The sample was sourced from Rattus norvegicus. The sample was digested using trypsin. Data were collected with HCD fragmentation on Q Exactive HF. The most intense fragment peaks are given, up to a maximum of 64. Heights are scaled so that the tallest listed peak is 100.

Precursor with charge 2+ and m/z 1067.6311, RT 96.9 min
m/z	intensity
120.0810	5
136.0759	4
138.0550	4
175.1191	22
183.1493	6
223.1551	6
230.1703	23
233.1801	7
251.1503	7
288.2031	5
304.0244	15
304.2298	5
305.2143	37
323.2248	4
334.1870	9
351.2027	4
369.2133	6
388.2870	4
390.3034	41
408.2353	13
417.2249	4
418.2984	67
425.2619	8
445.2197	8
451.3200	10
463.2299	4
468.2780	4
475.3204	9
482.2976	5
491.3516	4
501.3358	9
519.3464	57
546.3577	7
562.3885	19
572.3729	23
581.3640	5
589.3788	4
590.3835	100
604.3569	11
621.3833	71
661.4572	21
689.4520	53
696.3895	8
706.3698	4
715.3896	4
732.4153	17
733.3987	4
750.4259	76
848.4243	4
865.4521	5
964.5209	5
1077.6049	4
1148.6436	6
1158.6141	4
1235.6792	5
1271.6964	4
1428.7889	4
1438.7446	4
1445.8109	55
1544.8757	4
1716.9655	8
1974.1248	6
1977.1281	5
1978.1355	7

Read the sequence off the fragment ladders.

At charge 2+, a precursor m/z of 1067.6311 gives a neutral mass of 2133.248 Da.

y ladder as read from the C-terminus, with water plus a proton (19.018) as the base:
y1 175.1191: +156.1013 = R
y2 288.2031: +113.0840 = L/I
y3 425.2619: +137.0588 = H
y5 621.3833: +196.1214 = a gap that may be P + V (this step gives no order)
y6 750.4259: +129.0426 = E
y7 865.4521: +115.0262 = D
y8 964.5209: +99.0688 = V
y9 1077.6049: +113.0840 = L/I
y10 1148.6436: +71.0387 = A
y11 1235.6792: +87.0356 = S
y13 1445.8109: +210.1317 = a gap that may be L/I + P (this step gives no order)
y14 1544.8757: +99.0648 = V
y16 1716.9655: +172.0898 = a gap that may be A + T (this step gives no order)
Remaining mass between the last y ion and MH+: 417.29 = L/I with the terminal +304.21

Beginning at a proton (1.007), read the b ions from the N-terminus:
b1 418.2984: +417.2911 = L/I with the terminal +304.21
b2 519.3464: +101.0480 = T
b3 590.3835: +71.0371 = A
b4 689.4520: +99.0685 = V

Sequence with mass gaps: (+304.21)-LTAV<gap 210.1317>SALVDE<gap 196.1214>HLR. Mass does not tell L from I, so L stands for either.

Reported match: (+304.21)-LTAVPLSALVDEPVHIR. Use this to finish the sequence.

The gap of 210.1317 is PL, calculated 210.137.
The gap of 196.1214 is PV, calculated 196.121.
Calculated mass 2133.248 Da; observed 2133.248 Da.

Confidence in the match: confident
Annotation: y1 (175.1191), int(HI-CO) (223.1551), int(HI) (251.1503), y2 (288.2031), intact tag (305.2143), int(PVH) (334.1870), int(TAVP) (369.2133), a1 (390.3034), y3-NH3 (408.2353), b1 (418.2984), y3 (425.2619), int(EPVH) (463.2299), int(PLSAL) (482.2976), a2 (491.3516), b2-H2O (501.3358), b2 (519.3464), a3 (562.3885), b3-H2O (572.3729), int(PLSALV) (581.3640), b3 (590.3835), y5-NH3 (604.3569), y5 (621.3833), a4 (661.4572), b4 (689.4520), y6-H2O (732.4153), y6-NH3 (733.3987), y6 (750.4259), y7-NH3 (848.4243), y7 (865.4521), y8 (964.5209), y9 (1077.6049), y10 (1148.6436), y11 (1235.6792), y13-NH3 (1428.7889), y13 (1445.8109), y14 (1544.8757), y16 (1716.9655)